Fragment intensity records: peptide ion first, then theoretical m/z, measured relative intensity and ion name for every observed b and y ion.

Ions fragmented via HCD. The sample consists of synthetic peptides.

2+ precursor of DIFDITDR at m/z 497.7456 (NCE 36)
175.119 48 y1
229.118 26 b2
290.146 6 y2
376.187 4 b3
391.194 25 y3
491.214 1 b4
504.278 82 y4
619.305 63 y5
766.373 100 y6

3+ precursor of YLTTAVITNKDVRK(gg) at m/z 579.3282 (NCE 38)
261.156 12 y1
277.155 24 b2
516.325 81 y3
544.315 14 y8²⁺
629.367 12 y10²⁺
631.352 24 y4
679.891 18 y11²⁺
759.447 20 y5
873.490 46 y6
974.538 100 y7
1087.622 71 y8
1186.690 17 y9
1257.727 11 y10

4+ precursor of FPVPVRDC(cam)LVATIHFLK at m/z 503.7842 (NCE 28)
147.113 9 y1
245.128 25 b2
260.197 2 y2
272.666 6 y4²⁺
344.197 8 b3
379.732 5 y6²⁺
415.250 7 y7²⁺
464.784 5 y8²⁺
486.242 7 b8²⁺
535.957 4 b14³⁺
542.784 6 b9²⁺
544.324 17 y4
556.980 100 y14³⁺
590.003 21 y15³⁺
592.318 5 b10²⁺
601.342 3 y10²⁺
622.354 12 y16³⁺
627.837 4 b11²⁺
657.408 9 y5
678.361 1 b12²⁺
758.456 18 y6
786.440 3 y13²⁺
829.493 33 y7
834.966 85 y14²⁺
884.501 5 y15²⁺
928.561 7 y8
1084.561 2 b9

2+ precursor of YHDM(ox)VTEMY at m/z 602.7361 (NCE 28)
182.081 90 y1
301.130 6 b2
313.122 45 y2
382.158 8 b6²⁺
416.156 5 b3
446.679 7 b7²⁺
512.199 2 b8²⁺
563.192 9 b4
662.260 26 b5
763.308 13 b6
892.351 100 b7
1023.391 43 b8

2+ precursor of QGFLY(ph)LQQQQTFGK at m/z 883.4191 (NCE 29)
147.113 9 y1
186.087 20 b2
204.134 48 y2
333.156 56 b3
351.203 44 y3
446.240 8 b4
452.250 49 y4
580.309 31 y5
689.269 6 b5
708.367 34 y6
802.354 16 b6
819.390 16 y13²⁺
836.426 53 y7
930.412 8 b7
964.485 55 y8
1058.471 6 b8
1077.569 100 y9
1320.598 59 y10
1433.682 25 y11

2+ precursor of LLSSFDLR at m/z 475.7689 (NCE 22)
227.175 40 b2
288.203 10 y2
314.207 4 b3
362.685 2 y6²⁺
403.230 2 y3
419.227 2 y7²⁺
550.298 4 y4
637.330 9 y5
724.362 100 y6
837.446 7 y7

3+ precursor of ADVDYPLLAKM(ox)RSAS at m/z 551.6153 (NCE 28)
106.050 3 y1
187.071 30 b2
286.140 7 b3
401.167 5 b4
440.239 3 y8²⁺
496.781 3 y9²⁺
545.308 63 y10²⁺
567.255 3 y5
626.840 65 y11²⁺
684.353 100 y12²⁺
695.350 4 y6
733.887 60 y13²⁺
766.388 9 y7
791.401 19 y14²⁺
879.472 5 y8
992.556 2 y9
1089.609 5 y10